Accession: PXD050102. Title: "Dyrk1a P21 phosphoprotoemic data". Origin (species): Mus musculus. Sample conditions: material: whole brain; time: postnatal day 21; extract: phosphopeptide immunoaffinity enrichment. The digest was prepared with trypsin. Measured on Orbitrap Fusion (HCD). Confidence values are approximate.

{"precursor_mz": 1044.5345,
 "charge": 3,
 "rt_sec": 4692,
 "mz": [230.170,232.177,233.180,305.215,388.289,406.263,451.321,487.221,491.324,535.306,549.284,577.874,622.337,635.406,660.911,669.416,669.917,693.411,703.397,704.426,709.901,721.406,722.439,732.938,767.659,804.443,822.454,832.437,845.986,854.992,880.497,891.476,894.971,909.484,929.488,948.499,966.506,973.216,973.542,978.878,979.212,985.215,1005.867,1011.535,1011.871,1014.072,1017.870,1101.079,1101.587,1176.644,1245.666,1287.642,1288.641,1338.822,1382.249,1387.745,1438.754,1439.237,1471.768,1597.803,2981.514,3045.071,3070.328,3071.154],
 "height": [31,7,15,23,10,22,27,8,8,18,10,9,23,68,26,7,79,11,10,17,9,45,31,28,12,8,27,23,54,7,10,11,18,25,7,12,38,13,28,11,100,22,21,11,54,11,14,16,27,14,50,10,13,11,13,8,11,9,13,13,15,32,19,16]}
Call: (tmtpro)-TESVTSGPLS(ph)PEGS(ph)PSK(tmtpro)SPSK(tmtpro)
Reliability: very likely, 95%
Competing matches: (tmtpro)-TESVTSGPLS(ph)PEGSPS(ph)K(tmtpro)SPSK(tmtpro) - long shot, 5%
Too few site-determining ions to place the modification firmly.
Chemical formula: C110[13C]21H220N26[15N]6O50P2 | Precursor error: +5.1 ppm | Intensity explained: 57% | Bonds covered: 14 of 20 | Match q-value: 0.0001 | Observed mass: 3130.582 Da
Labelled peaks for the leading candidate: intact tag 305.215; b1 406.263; y1 451.321; b2 535.306; y5^2+ 577.874; b3 622.337; y3 635.406; y7-H2O^2+ 660.911; y7^2+ 669.917; a4 693.411; b4-H2O 703.397; y4-H2O 704.426; b4 721.406; y4 722.439; y9-H3PO4^2+ 732.938; b5-H2O 804.443; b5 822.454; y11-H3PO4^2+ 845.986; b6-H2O 891.476; y11^2+ 894.971; b6 909.484; y12-H3PO4^2+ 929.488; b7-H2O 948.499; b7 966.506; p-H3PO4^3+ 1011.871; b9 1176.644; b10-H3PO4 1245.666; y7 1338.822; b12-H3PO4 1471.768